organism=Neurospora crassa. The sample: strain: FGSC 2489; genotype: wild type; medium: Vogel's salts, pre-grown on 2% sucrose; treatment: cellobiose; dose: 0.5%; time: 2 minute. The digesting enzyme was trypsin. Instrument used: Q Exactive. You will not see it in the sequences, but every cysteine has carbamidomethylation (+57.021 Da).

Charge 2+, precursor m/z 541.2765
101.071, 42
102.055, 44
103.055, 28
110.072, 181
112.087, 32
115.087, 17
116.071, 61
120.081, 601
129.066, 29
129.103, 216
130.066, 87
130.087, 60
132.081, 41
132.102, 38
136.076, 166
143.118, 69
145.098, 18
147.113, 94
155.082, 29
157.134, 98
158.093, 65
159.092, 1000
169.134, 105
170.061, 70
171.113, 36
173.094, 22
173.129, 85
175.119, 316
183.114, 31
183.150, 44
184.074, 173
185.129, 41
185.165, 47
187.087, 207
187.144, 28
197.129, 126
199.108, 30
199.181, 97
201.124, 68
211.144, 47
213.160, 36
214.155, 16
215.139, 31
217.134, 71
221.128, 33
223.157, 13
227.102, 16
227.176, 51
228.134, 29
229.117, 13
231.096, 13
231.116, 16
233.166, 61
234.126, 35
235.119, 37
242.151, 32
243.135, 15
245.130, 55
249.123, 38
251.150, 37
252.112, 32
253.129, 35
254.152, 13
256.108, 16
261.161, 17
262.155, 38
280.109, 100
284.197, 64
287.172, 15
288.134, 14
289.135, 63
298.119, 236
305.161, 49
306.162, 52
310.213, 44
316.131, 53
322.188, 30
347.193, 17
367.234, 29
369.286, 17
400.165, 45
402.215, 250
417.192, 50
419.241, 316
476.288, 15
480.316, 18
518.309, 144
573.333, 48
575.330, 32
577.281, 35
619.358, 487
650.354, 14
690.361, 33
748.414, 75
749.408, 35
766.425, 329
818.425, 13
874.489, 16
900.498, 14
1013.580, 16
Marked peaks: 102.055 (a1) | 112.087 (imm R-NH3) | 120.081 (imm F) | 158.093 (y1-NH3) | 159.092 (imm W) | 169.134 (int(VP-CO)) | 173.129 (int(TV-CO)) | 175.119 (y1) | 183.114 (int(TV-H2O)) | 197.129 (int(VP)) | 201.124 (int(TV)) | 217.134 (int(PF-CO)) | 221.128 (int(FT-CO)) | 245.130 (int(PF)) | 249.123 (int(FT)) | 288.134 (a2) | 298.119 (b2-H2O) | 305.161 (y2-NH3) | 316.131 (b2) | 322.188 (y2) | 402.215 (y3-NH3) | 419.241 (y3) | 518.309 (y4) | 619.358 (y5) | 748.414 (y6-H2O) | 766.425 (y6)
Candidates:
- [+42.0106]-SWFTVPFR - 0.99
Formula: C54H72N12O12
Matched intensity: 57%
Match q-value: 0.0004
Protein: Vacuolar calcium ion transporter (cax, V5ILA0)
Species: Neurospora crassa
Order not fixed by the main ion series: S1-W2